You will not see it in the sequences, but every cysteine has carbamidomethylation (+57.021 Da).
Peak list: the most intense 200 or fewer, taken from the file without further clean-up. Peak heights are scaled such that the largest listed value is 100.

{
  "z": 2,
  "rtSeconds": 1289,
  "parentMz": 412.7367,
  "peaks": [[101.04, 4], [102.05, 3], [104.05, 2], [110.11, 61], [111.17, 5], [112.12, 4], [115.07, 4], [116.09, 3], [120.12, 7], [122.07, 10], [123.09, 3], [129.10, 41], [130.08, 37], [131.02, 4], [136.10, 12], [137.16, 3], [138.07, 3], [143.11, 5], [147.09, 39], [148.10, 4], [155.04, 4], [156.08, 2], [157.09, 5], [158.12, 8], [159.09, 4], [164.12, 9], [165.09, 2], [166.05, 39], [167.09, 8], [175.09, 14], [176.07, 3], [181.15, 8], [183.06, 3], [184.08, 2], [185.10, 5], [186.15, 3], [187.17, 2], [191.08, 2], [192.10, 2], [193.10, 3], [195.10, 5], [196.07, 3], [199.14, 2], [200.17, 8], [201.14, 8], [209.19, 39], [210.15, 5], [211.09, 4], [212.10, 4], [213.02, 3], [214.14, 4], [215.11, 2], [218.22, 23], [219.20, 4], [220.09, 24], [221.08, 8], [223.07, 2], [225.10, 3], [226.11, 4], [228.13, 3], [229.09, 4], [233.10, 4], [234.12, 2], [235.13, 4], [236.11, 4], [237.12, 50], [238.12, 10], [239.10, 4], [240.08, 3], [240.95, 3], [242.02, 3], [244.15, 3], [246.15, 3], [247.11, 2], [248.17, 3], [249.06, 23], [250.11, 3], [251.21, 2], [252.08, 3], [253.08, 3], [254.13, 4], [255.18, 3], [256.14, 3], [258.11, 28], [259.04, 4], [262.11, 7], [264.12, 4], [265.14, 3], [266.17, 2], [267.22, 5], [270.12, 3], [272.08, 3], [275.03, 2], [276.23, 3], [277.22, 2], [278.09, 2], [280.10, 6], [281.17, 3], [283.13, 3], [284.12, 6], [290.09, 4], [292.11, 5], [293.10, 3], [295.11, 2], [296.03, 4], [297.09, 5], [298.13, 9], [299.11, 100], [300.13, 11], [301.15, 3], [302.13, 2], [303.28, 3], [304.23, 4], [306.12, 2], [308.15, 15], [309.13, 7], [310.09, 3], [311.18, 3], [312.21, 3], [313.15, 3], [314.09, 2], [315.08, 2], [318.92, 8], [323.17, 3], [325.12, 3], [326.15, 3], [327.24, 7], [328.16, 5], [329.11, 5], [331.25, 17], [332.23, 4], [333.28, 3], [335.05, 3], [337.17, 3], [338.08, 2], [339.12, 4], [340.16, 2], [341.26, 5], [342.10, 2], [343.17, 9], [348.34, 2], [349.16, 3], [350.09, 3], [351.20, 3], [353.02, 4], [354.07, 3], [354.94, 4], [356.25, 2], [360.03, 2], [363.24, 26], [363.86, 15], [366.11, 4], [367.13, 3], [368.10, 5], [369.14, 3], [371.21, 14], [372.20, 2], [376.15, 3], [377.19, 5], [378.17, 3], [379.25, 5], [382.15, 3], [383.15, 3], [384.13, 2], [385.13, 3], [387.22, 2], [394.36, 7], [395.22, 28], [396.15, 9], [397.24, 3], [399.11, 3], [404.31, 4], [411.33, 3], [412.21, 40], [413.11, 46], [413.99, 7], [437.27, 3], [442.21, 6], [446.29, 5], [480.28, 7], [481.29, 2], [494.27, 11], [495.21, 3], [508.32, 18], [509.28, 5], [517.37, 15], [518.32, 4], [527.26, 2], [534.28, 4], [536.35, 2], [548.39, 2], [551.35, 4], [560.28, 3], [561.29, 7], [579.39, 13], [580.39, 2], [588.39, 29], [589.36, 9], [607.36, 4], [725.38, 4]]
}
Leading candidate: VHAADLAK
How sure: confident
Precursor mass error: +4.4 ppm; Explained intensity: 27%; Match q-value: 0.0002; Source protein: Kinetoplast polyadenylation/uridylation factor 1 (10C8.390, Q587F7); Position in protein: 515-522; Organism: Trypanosoma brucei; Observed mass: 823.459 Da; Order not fixed by the main ion series: none
Explained peaks:
m/z 147.09: y1
m/z 218.22: y2
m/z 331.25: y3
m/z 446.29: y4
m/z 517.37: y5
m/z 588.39: y6
m/z 363.24: y7^2+
m/z 237.12: b2
m/z 308.15: b3
m/z 379.25: b4
m/z 494.27: b5
m/z 607.36: b6
m/z 129.10: y1-18
m/z 209.19: a2
m/z 579.39: a6
m/z 110.11: imm(H)
m/z 495.21: b5 M+1
m/z 518.32: y5 M+1

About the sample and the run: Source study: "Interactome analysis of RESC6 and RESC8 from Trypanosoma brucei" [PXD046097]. Source species: Trypanosoma brucei. Recorded for this sample: strain: procyclic form 29-13; material: mitochondrial extract; extract: streptavidin pulldown of biotinylated proteins; genotype: RESC6-TurboID, RESC14 RNAi. The digesting enzyme was trypsin. Instrument: Orbitrap Fusion Lumos (fragmentation by HCD). Fragment masses are of low resolution, good to about 0.5 m/z.